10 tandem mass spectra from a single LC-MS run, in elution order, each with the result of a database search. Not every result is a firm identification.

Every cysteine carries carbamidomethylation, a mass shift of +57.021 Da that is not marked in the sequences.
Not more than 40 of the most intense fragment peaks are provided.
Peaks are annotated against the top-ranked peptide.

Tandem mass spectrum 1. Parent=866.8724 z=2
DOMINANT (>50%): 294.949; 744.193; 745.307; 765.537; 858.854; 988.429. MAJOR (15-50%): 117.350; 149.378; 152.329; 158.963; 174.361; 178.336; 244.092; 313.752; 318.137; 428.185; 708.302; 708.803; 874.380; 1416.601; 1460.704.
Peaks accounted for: 318.137 [y3], 745.307 [y7], 874.380 [b9], 988.429 [b10], 708.302 [b14^2], 708.803 [b14^2 isotope]
Peptide matches:
- GGQAHHGTQNPSQDQGN	60%

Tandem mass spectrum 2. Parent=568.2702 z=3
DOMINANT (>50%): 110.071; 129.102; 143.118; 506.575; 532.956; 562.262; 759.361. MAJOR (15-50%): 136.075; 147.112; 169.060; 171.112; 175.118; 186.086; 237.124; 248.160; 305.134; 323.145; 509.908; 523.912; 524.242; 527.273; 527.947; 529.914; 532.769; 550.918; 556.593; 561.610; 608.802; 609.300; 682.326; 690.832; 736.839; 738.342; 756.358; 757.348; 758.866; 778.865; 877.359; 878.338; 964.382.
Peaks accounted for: 147.112 [y1], 248.160 [y2], 757.348 [y6], 609.300 [y10^2], 690.832 [y11^2], 759.361 [y12^2], 506.575 [y12^3], 186.086 [b2], 323.145 [b3], 129.102 [y1-18], 169.060 [b2-17], 305.134 [b3-18], 562.262 [p-18^3], 110.071 [H immonium], 136.075 [Y immonium]
Peptide matches:
- GQHYFGQKDQQ[Deamidated]HTK	30%
- GQHYFGQKDQ[Deamidated]QHTK	30%
- GQHYFGQ[Deamidated]KDQQHTK	20%

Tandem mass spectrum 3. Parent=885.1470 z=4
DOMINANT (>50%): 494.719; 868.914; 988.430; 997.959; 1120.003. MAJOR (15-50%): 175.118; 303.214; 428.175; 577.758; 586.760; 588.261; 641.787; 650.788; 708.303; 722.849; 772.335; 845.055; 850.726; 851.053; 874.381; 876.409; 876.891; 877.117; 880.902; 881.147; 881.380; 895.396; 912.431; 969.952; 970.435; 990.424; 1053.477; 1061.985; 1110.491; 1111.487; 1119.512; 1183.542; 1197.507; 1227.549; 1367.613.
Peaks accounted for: 175.118 [y1], 303.214 [y2], 895.396 [y7], 1110.491 [y9], 1197.507 [y10], 1367.613 [y12], 868.914 [y16^2], 912.431 [y17^2], 997.959 [y19^2], 1061.985 [y20^2], 1119.512 [y21^2], 1183.542 [y22^2], 850.726 [y24^3], 588.261 [b6], 874.381 [b9], 988.430 [b10], 494.719 [b10^2], 586.760 [b12^2], 650.788 [b13^2], 708.303 [b14^2], 772.335 [b15^2], 1053.477 [y20-17^2], 970.435 [b10-18], 577.758 [b12-18^2], 641.787 [b13-18^2], 880.902 [p-17^4], 428.175 [int. PSQD], 851.053 [y24^3 isotope], 881.147 [p-17^4 isotope], 1111.487 [y9 isotope]
Peptide matches:
- GGQAHHGTQNPSQDQGNSPSGKGLSSQCSN[Deamidated]TEKR	75%

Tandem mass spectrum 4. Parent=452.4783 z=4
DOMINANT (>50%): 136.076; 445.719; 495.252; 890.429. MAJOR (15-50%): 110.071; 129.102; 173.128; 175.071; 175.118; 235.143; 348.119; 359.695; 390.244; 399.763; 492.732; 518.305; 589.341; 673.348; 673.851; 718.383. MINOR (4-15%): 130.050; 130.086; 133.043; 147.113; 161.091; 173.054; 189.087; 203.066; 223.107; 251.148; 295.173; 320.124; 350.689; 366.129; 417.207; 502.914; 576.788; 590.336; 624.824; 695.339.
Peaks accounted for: 147.113 [y1], 624.824 [y11^2], 673.348 [y12^2], 189.087 [b2], 129.102 [y1-18], 130.086 [y1-17], 161.091 [a2], 110.071 [H immonium], 133.043 [C(cam) immonium], 673.851 [y12^2 isotope]
Peptide matches:
- TSLCPAHQDKLQHGSK	85%
Share of listed intensity explained: 18%; Specificity: one end was not made by the enzyme

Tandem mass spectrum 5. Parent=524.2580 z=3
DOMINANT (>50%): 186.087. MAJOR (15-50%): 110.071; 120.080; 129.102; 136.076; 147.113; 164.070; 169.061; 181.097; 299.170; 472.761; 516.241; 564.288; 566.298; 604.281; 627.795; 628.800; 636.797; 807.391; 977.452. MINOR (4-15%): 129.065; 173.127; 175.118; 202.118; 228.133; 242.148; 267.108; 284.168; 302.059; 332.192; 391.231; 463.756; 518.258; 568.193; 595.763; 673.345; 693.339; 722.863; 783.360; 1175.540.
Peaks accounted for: 147.113 [y1], 332.192 [y3], 516.241 [y9^2], 1175.540 [y11], 636.797 [y12^2], 693.339 [y13^2], 186.087 [b2], 299.170 [b3], 129.102 [y1-18], 627.795 [y12-18^2], 169.061 [b2-17], 518.258 [p-18^3], 242.148 [int. QL], 110.071 [H immonium], 120.080 [F immonium]
Peptide matches:
- GQLPSGSSQFPH[Oxidation]GQK	15%
- GQLP[Oxidation]SGSSQFPHGQK	5%
- GQLPSGSSQFP[Oxidation]HGQK	5%

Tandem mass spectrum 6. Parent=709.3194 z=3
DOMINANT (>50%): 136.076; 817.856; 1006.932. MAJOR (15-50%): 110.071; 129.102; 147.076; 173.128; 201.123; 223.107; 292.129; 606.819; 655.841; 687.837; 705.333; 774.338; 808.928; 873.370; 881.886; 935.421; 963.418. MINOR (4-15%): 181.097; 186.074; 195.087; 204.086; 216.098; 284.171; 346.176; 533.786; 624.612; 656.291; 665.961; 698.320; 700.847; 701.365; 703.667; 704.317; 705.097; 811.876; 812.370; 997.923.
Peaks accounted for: 774.338 [y13^2], 817.856 [y14^2], 881.886 [y15^2], 963.418 [y16^2], 1006.932 [y17^2], 201.123 [b2], 129.102 [y1-18], 873.370 [y15-17^2], 997.923 [y17-18^2], 346.176 [b3-18], 173.128 [a2], 216.098 [int. QS], 292.129 [int. YQ], 110.071 [H immonium], 136.076 [Y immonium]
Peptide matches:
- ISYQSSSTEERHLN[Deamidated]CGEK	65%

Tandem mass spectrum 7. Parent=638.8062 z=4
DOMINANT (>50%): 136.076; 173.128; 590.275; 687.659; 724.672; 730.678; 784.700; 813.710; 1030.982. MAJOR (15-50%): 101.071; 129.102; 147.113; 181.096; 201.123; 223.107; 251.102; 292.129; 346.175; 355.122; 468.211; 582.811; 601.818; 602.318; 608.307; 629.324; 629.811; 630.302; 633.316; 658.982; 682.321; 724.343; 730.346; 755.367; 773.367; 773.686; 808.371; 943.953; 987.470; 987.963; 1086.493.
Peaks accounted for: 147.113 [y1], 943.953 [y16^2], 987.470 [y17^2], 1030.982 [y18^2], 687.659 [y18^3], 730.346 [y19^3], 784.700 [y20^3], 813.710 [y21^3], 201.123 [b2], 129.102 [y1-18], 1086.493 [y19-17^2], 346.175 [b3-18], 808.371 [b14-17^2], 173.128 [a2], 223.107 [int. SY-28], 251.102 [int. SY], 292.129 [int. YQ], 101.071 [Q immonium], 136.076 [Y immonium], 730.678 [y19^3 isotope], 987.963 [y17^2 isotope]
Peptide matches:
- ISYQSSSTEERHLNCGEKGIQ[Deamidated]K	50%
- ISYQSSSTEERHLN[Deamidated]CGEKGIQK	30%

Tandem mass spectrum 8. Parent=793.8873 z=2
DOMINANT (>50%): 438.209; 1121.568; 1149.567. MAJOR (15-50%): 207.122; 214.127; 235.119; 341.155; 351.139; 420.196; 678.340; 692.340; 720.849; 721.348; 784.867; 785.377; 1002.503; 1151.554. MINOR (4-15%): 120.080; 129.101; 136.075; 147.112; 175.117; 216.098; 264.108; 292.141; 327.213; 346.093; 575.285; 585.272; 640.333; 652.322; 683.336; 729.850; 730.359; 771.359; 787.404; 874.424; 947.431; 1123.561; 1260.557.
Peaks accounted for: 341.155 [y3], 438.209 [y4], 585.272 [y5], 947.431 [y8], 1260.557 [y11], 214.127 [b2], 327.213 [b3], 640.333 [b6], 787.404 [b7], 874.424 [b8], 1002.503 [b9], 1149.567 [b10], 575.285 [b10^2], 692.340 [b12^2], 720.849 [b13^2], 420.196 [y4-18], 683.336 [b12-18^2], 1121.568 [a10], 784.867 [p-18^2], 785.377 [p-17^2], 207.122 [int. PH-28], 216.098 [int. SQ], 235.119 [int. PH], 292.141 [int. PHG], 120.080 [F immonium], 721.348 [b13^2 isotope]
Peptide matches:
- GRLPSEFSQFPHGQ	99%
Share of listed intensity explained: 78%; Specificity: one end was not made by the enzyme

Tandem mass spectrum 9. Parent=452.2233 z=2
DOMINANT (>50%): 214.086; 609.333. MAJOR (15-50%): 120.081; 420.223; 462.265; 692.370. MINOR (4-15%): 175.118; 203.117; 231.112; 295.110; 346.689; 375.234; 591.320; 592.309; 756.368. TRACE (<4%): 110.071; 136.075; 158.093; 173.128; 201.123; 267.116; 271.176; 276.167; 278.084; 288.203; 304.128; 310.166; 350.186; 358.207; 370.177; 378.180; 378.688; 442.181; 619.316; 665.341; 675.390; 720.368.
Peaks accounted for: 175.118 [y1], 288.203 [y2], 375.234 [y3], 462.265 [y4], 609.333 [y5], 756.368 [y6], 378.688 [y6^2], 295.110 [b2], 442.181 [b3], 158.093 [y1-17], 271.176 [y2-17], 358.207 [y3-17], 591.320 [y5-18], 592.309 [y5-17], 692.370 [y6-64], 346.689 [y6-64^2], 370.177 [y6-17^2], 231.112 [b2-64], 378.180 [b3-64], 267.116 [a2], 420.223 [p-64^2], 173.128 [int. SL-28], 201.123 [int. SL], 120.081 [F immonium]
Peptide matches:
- FM[Oxidation]FSSLR	99%
Share of listed intensity explained: 75%; Specificity: one end was not made by the enzyme

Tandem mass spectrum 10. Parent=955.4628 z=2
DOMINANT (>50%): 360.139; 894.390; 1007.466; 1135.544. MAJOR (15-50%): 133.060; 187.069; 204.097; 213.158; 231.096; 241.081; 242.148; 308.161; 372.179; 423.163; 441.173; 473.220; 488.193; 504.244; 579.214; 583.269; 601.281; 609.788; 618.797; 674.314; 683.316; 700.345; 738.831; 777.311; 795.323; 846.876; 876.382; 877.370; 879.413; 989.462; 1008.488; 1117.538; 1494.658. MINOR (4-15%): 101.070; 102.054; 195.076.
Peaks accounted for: 133.060 [y1], 204.097 [y2], 795.323 [b8], 894.390 [b9], 1007.466 [b10], 1135.544 [b11], 1494.658 [b14], 187.069 [y2-17], 441.173 [b5-17], 777.311 [b8-18], 876.382 [b9-18], 877.370 [b9-17], 989.462 [b10-18], 1117.538 [b11-18], 101.070 [a1], 213.158 [int. VL], 231.096 [int. TE], 242.148 [int. LQ], 360.139 [int. TEE], 473.220 [int. TEEL], 488.193 [int. QTEE], 102.054 [E immonium]
Peptide matches:
- QGGSQSSYVLQTEELVAN	90%
Share of listed intensity explained: 64%; Specificity: one end was not made by the enzyme

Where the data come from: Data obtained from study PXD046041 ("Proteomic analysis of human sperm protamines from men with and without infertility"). Organism(s): Homo sapiens. The study assesses protamine isoforms and post-translational modifications in human sperm to find how they differ in infertile men with reduced sperm motility or low sperm count. Sperm from fertile normozoospermic men, infertile asthenozoospermic men and infertile oligoasthenoteratozoospermic men were analysed by top-down and bottom-up LC-MS. These bottom-up runs digest gel-isolated protamine bands with trypsin, chymotrypsin or elastase. Enzyme: trypsin. Instrument = Orbitrap Fusion Lumos.